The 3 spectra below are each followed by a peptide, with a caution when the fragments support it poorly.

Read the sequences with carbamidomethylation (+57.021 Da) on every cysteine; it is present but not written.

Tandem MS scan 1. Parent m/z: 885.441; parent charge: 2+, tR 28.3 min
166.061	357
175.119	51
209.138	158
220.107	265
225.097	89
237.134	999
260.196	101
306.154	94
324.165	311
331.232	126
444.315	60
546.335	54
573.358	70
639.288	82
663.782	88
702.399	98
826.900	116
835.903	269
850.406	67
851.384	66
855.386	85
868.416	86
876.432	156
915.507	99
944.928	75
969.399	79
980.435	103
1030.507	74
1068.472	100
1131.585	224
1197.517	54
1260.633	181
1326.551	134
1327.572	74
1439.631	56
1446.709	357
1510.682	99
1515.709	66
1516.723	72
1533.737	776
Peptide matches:
#1 VHSWETDNVEEIALK, leaning, 75%
Identified fragments:
209.138,a2
225.097,internal-HS
237.134,b2
260.196,y2
306.154,b3-H2O
324.165,b3
331.232,y3
444.315,y4
573.358,y5
639.288,b5
663.782,b11^2+
702.399,y6
826.900,y14-H2O^2+
835.903,y14^2+
876.432,precursor-H2O^2+
915.507,y8
969.399,b8
1068.472,b9
1131.585,y10
1197.517,b10
1260.633,y11
1326.551,b11
1439.631,b12
1446.709,y12
1510.682,b13
1515.709,y13-H2O
1516.723,y13-NH3
1533.737,y13

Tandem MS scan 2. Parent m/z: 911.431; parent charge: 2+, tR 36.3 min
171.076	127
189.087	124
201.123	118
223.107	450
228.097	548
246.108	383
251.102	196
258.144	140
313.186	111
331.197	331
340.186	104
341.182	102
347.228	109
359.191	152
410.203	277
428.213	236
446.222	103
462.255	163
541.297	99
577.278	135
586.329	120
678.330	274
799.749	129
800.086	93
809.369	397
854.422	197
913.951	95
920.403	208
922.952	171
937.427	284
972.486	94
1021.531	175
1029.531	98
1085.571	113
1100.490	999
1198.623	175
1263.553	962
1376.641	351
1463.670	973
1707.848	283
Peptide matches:
#1 STGISLYYQMTDDSLK, leaning, 75%
Identified fragments:
171.076,b2-H2O
189.087,b2
201.123,internal-IS
228.097,b3-H2O
246.108,b3
258.144,internal-GIS
331.197,a4
341.182,b4-H2O
347.228,y3
359.191,b4
428.213,b5-H2O
446.222,b5
462.255,y4
541.297,b6-H2O
577.278,y5
678.330,y6
809.369,y7
920.403,y8-NH3
937.427,y8
1100.490,y9
1263.553,y10
1376.641,y11
1463.670,y12

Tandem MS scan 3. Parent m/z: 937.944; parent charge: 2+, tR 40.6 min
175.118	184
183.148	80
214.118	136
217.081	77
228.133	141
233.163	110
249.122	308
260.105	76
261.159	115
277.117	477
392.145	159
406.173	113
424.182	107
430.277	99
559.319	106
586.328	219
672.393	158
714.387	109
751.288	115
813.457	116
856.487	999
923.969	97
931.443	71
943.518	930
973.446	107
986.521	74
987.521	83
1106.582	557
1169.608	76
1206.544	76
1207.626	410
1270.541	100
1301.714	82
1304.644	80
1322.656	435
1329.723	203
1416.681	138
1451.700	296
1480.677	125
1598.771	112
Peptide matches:
#1 EFFEDTYSPSIEAALR, leaning, 75%
Identified fragments:
175.118,y1
217.081,internal-DT
249.122,a2
277.117,b2
392.145,internal-FED
406.173,b3-H2O
424.182,b3
430.277,y4
559.319,y5
751.288,b6-H2O
856.487,y8
943.518,y9
1106.582,y10
1207.626,y11
1304.644,y12-H2O
1322.656,y12
1451.700,y13
1598.771,y14

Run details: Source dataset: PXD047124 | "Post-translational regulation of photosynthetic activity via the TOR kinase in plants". Material from Nicotiana benthamiana was analysed. Sample details: material: leaf; treatment: vehicle (DMSO). Digested with trypsin. Mass spectrometer: Q Exactive. Fragmentation method: HCD.